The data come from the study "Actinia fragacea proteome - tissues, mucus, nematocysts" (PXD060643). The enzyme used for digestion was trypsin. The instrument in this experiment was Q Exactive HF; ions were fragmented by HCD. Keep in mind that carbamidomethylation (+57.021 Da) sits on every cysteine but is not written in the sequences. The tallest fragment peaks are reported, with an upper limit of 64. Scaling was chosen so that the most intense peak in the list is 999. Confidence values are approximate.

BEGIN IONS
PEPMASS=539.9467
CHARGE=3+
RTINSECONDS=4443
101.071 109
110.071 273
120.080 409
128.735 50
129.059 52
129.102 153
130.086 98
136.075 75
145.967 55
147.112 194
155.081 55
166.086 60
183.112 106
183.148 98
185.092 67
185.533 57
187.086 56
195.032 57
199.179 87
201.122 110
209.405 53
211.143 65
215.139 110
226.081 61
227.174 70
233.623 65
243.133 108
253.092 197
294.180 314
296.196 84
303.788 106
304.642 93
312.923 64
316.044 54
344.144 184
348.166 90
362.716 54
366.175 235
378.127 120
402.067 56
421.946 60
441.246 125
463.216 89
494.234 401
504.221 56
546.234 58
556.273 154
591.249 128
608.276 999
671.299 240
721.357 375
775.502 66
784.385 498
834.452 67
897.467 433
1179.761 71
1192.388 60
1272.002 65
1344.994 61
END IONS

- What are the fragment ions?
  147.112 = y1 | 294.180 = y2 | 441.246 = y3 | 556.273 = y4 | 671.299 = y5 | 784.385 = y6 | 897.467 = y7 | 253.092 = b2 | 366.175 = b3 | 494.234 = b4 | 608.276 = b5 | 304.642 = b5 2+ | 721.357 = b6 | 129.102 = y1-H2O | 130.086 = y1-NH3 | 348.166 = b3-H2O | 591.249 = b5-NH3 | 199.179 = internal-LL-CO | 227.174 = internal-LL | 344.144 = internal-LDD | 378.127 = internal-DDF | 101.071 = imm. Q | 110.071 = imm. H | 120.080 = imm. F

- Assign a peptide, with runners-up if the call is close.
  1) HDLQNLLLDDFFK - 99%

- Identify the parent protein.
  6-phosphogluconate dehydrogenase, decarboxylating (LOC116298045, A0A6P8IBN0, Actinia tenebrosa), residues 385 to 397.

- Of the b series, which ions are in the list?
  b2, b3, b4, b5 and b6.

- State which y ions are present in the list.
  y1, y2, y3, y4, y5, y6 and y7.